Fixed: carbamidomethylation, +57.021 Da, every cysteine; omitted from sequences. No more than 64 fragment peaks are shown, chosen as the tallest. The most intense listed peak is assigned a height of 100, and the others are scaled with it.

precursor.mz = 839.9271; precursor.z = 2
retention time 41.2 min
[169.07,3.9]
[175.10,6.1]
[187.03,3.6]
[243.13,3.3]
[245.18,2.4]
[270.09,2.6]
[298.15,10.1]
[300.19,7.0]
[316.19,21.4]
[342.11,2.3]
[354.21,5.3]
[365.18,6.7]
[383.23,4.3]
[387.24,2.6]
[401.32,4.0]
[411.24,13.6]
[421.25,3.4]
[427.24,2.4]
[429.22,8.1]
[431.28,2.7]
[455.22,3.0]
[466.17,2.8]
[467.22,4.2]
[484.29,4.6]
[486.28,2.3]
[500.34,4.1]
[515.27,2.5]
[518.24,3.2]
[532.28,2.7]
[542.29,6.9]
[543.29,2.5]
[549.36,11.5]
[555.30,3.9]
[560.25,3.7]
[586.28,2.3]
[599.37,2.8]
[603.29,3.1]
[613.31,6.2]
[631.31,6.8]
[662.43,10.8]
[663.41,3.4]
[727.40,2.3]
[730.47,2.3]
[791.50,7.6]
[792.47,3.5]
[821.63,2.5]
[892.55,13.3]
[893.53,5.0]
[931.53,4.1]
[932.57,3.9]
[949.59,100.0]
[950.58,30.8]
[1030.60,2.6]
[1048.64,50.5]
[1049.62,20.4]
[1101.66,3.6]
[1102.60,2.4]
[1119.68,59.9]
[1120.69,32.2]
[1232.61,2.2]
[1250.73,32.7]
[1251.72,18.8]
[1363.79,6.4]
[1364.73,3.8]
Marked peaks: 175.10 y1, 421.25 y3, 549.36 y5, 662.43 y6, 791.50 y7, 892.55 y8, 949.59 y9, 1048.64 y10, 1119.68 y11, 1250.73 y12, 1363.79 y13, 187.03 b2, 316.19 b3, 429.22 b4, 560.25 b5, 631.31 b6, 730.47 b7, 931.53 y9-H2O, 1030.60 y10-H2O, 1101.66 y11-H2O, 1232.61 y12-H2O, 169.07 b2-H2O, 298.15 b3-H2O, 411.24 b4-H2O, 542.29 b5-H2O, 613.31 b6-H2O, 401.32 a4, 603.29 a6, 663.41 y6 iso1, 792.47 y7 iso1, 893.53 y8 iso1, 950.58 y9 iso1, 1049.62 y10 iso1, 1120.69 y11 iso1, 1251.72 y12 iso1, 1364.73 y13 iso1
Match: EGELMAVGTEIGAFVR (almost certain)
Mods: none
Formula: C73H119N19O24S
Monoisotopic mass: 1677.8396 Da
Precursor mass error: +0.0 ppm
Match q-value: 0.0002
Observed mass: 1677.840 Da

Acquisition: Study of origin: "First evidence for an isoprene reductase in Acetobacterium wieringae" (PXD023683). The sample: organism: enrichment culture (Acetobacterium wieringae and Comamonas sp.); material: cells; medium: H2/bicarbonate minimal medium; treatment: isoprene; time: 10 days. Digestion enzyme: trypsin. Tandem mass spectra were obtained on Orbitrap Fusion Lumos by means of HCD fragmentation. MS2 resolution: low (0.5 m/z tolerance).